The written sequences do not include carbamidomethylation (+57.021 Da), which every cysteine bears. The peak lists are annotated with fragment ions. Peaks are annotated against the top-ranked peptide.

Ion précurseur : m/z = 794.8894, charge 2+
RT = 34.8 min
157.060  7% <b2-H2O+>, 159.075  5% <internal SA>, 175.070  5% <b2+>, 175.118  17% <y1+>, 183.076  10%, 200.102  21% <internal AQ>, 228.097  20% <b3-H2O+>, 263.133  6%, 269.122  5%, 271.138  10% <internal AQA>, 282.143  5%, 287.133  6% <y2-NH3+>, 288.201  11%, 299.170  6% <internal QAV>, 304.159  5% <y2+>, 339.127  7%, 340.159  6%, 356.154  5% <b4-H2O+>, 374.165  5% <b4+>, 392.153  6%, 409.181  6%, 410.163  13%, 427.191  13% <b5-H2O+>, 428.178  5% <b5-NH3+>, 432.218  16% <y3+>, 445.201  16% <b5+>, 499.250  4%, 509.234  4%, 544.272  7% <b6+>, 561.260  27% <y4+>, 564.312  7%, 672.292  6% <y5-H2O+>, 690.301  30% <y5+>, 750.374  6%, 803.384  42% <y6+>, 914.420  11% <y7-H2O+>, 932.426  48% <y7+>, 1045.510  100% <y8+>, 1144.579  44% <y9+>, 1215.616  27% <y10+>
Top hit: SSAQAVLELEEQER
Chance of being right: 0.99
Other contenders: -
Modified residues: none | Molecular formula: C65H109N19O27 | Monoisotopic mass: 1587.7740 Da | Precursor error: -6.2 ppm | Explained intensity: 84% | Bond coverage: 11 of 13

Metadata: The sample was sourced from Homo sapiens. Fragmentation used: HCD.